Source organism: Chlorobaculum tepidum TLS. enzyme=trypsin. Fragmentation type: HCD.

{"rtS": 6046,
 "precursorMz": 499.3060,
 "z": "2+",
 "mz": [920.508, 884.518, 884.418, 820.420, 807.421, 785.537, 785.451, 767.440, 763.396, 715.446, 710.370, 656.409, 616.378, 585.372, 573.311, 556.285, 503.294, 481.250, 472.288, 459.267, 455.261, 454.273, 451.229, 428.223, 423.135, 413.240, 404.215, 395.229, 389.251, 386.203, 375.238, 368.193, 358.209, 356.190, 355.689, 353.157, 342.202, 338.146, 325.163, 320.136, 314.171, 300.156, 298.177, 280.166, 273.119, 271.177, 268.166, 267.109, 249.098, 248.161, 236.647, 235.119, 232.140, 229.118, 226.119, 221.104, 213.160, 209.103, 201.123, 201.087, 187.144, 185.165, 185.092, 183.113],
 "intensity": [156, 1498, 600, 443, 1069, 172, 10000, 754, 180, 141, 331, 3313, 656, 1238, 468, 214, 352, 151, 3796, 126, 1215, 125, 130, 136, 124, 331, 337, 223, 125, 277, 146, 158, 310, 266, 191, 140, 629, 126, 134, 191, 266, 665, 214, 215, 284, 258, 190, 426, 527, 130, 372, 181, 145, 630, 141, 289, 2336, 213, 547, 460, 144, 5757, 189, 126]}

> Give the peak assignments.
375.238 is y3, 472.288 is y4, 236.647 is y4++, 585.372 is y5, 656.409 is y6, 785.451 is y7, 884.518 is y8, 213.160 is b2, 342.202 is b3, 413.240 is b4, 271.177 is y2-NH3, 358.209 is y3-NH3, 454.273 is y4-H2O, 455.261 is y4-NH3, 767.440 is y7-H2O, 395.229 is b4-H2O, 185.165 is a2, 183.113 is internal-SI-H2O, 185.092 is internal-PS, 201.087 is internal-EA, 201.123 is internal-SI, 229.118 is internal-VE, 280.166 is internal-LPS-H2O, 298.177 is internal-LPS, 300.156 is internal-VEA, 314.171 is internal-EAL

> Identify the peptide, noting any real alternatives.
  IVEALPSIR	99%

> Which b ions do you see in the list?
b2, b3 and b4.

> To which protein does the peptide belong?
Phosphoglycerate kinase (pgk, Q8KAE1), residues 38 to 46.

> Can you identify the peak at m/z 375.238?
m/z 375.238 = y3; the last 3 residues (SIR), charge 1+.

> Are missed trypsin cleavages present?
None present.